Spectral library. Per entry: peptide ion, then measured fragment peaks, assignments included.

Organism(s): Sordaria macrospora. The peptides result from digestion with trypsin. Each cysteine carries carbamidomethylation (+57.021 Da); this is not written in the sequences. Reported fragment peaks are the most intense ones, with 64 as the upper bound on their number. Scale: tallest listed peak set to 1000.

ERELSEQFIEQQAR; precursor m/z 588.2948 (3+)
126.4741[20] 129.0656[50] 130.0496[15] 158.0916[19](y1-NH3) 175.1187[112](y1) 197.3780[22] 199.0721[19](SE-H2O internal) 215.1395[21](EL-CO internal) 217.0812[32](SE internal) 233.1653[72](FI-CO internal)
240.0977[77](EQ-H2O internal) 243.1338[16](EL internal) 246.1552[86](y2) 257.1239[13](QQ internal) 258.1090[45](EQ internal) 261.1591[13](FI internal) 269.1241[12](b2-NH3) 301.7872[15] 345.1398[17](SEQ internal) 357.1886[19](y3-NH3)
368.1570[28] 374.2140[85](y3) 415.1917[16](b3) 436.7067[15](b7(2+)) 468.2285[16] 484.2632[12](y4-H2O) 485.2481[65](y4-NH3) 500.2766[19] 502.2726[410](y4) 510.2593[56](y8(2+))
528.2761[93](b4) 596.2727[15] 597.3042[82](b5-H2O) 598.2975[26] 613.3063[69](y5-H2O) 614.2932[64](y5-NH3) 615.3065[172](b5) 631.3160[1000](y5) 631.4285[12] 716.3492[54]
726.3378[28](b6-H2O) 727.3522[49] 744.3896[670](y6) 746.4764[19] 761.3777[38] 771.4103[14] 800.4331[18] 844.4052[101] 854.3958[28](b7-H2O) 855.3868[17](b7-NH3)
872.4100[628](b7) 874.4285[18](y7-NH3) 884.1039[13] 891.4713[307](y7) 893.4631[17] 974.4635[21] 991.4804[224](a8) 1001.4590[19](b8-H2O) 1002.4777[58] 1003.4670[27]
1019.4758[403](b8) 1105.5406[16] 1133.5457[19] 1262.5923[17]
Certainty: firm

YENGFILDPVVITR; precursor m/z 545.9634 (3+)
120.0809[103](immonium F) 126.4943[12] 136.0757[175](immonium Y) 158.0927[12](y1-NH3) 169.1329[267](PV-CO internal) 175.1190[112](y1) 183.1121[10] 185.0922[19](DP-CO internal) 185.1649[16] 197.1283[154](PV internal)
199.1802[12](IL-CO internal) 201.1239[14](LD-CO internal) 213.0867[20](DP internal) 227.1748[17](IL internal) 229.1174[146](LD internal) 259.1392[59](y2-NH3) 261.1580[10](FI internal) 265.1187[90](a2) 276.1670[71](y2) 293.1129[85](b2)
296.1961[85](PVV internal) 312.1548[22](DPV internal) 319.1399[150](NGF internal) 342.2016[38](ILD internal) 343.2249[22] 368.1656[11] 385.1498[19] 389.2504[271](y3) 395.1588[18] 403.1623[49]
407.1574[14](b3) 413.1444[16] 415.1962[18] 430.1723[42] 431.1550[77] 432.2226[22](NGFI internal) 448.1832[12](ENGF internal) 464.1757[19](b4) 471.2923[12](y4-NH3) 488.3184[789](y4)
544.2401[41] 566.2255[73] 578.2681[12] 583.2513[64](a5) 587.3877[264](y5) 594.2205[54](b5-NH3) 595.2117[14] 611.2430[120](b5) 667.4197[13](y6-NH3) 679.3102[53]
684.4393[1000](y6) 696.3294[18](a6) 707.3046[72](b6-NH3) 724.3291[74](b6) 799.4672[152](y7) 912.5472[14](y8) 913.5521[54] 935.4147[19](b8-NH3) 952.4349[36](b8) 1309.5122[15]
Certainty: firm

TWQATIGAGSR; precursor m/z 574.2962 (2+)
84.0446[96](immonium Q-NH3) 84.0814[28] 85.0398[17] 86.0970[151](immonium L/I) 101.0711[238](immonium Q) 110.0711[28] 120.0812[22] 129.0660[192](GA internal) 129.1024[52] 130.0650[31]
132.0806[143] 136.0755[67] 143.0818[25] 147.1128[25] 157.1335[23] 159.0913[75](immonium W) 170.0599[28] 173.1286[17] 175.1188[41](y1) 185.1285[16]
187.0863[173] 187.1442[11] 199.1807[13] 200.1029[71](QA internal) 201.1234[12] 243.1137[35] 260.1391[681](a2) 270.1235[31](b2-H2O) 283.1395[47](QAT-H2O internal) 288.1339[469](b2)
298.1198[31] 301.1516[21](QAT internal) 305.1608[23] 313.1875[11] 315.1436[53](WQ internal) 319.1716[65](y3) 343.2087[24] 351.2029[18] 369.2130[20] 390.2083[58](y4)
396.2190[11] 412.7202[12] 416.1923[98](b3) 421.7264[116](y9-H2O(2+)) 430.2061[30](y5-NH3) 447.2303[406](y5) 469.2201[22](b4-H2O) 473.2483[19] 487.2292[38](b4) 506.7454[28]
560.3142[233](y6) 570.2649[25](b5-H2O) 624.3441[26] 661.3625[464](y7) 714.3914[58](y8-H2O) 732.3986[874](y8) 764.3998[16] 825.4150[21] 834.4348[33] 842.4460[114](y9-H2O)
843.4329[184](y9-NH3) 860.4580[1000](y9) 861.4482[22]
Certainty: firm

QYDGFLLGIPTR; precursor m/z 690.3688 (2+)
101.0713[89](a1) 120.0811[180](immonium F) 126.4706[22] 126.4882[26] 129.1016[22] 136.0754[94](immonium Y) 171.1116[20](LG internal) 175.1183[166](y1) 183.1488[47](IP-CO internal) 199.1089[19](PT internal)
202.0852[18] 211.1436[19](IP internal) 214.1179[178] 219.1130[21] 239.8986[17] 246.1231[274] 247.1071[357] 264.1336[359](a2) 274.1184[158](b2-H2O) 275.1015[206](b2-NH3)
292.1307[101](b2) 311.1800[18] 313.1848[70] 318.1788[22](GFL internal) 320.1229[60](DGF internal) 336.1192[32](YDG internal) 356.1920[226](y3-NH3) 373.2185[807](y3) 377.1468[23] 389.1450[137](b3-H2O)
390.1288[156](b3-NH3) 433.2069[22](DGFL internal) 439.2546[23] 446.1655[46](b4-H2O) 447.1503[487](b4-NH3) 481.2853[27] 486.3028[117](y4) 543.3243[1000](y5) 548.2128[77] 549.1972[24]
565.2406[56] 566.2239[281] 593.2323[77](b5-H2O) 594.2192[395](b5-NH3) 594.3212[40] 656.4076[933](y6) 658.3341[40] 667.3365[36] 678.3297[21] 681.3641[289](precursor-H2O(2+))
706.3141[77](b6-H2O) 707.2999[100](b6-NH3) 769.4913[828](y7) 780.4178[30] 819.4027[40](b7-H2O) 876.4182[89](b8-H2O) 916.5621[157](y8) 973.5804[471](y9) 989.5095[33](b9-H2O) 996.5687[46]
999.5145[40] 1067.5939[39] 1088.6061[861](y10) 1251.6724[144](y11)
Certainty: firm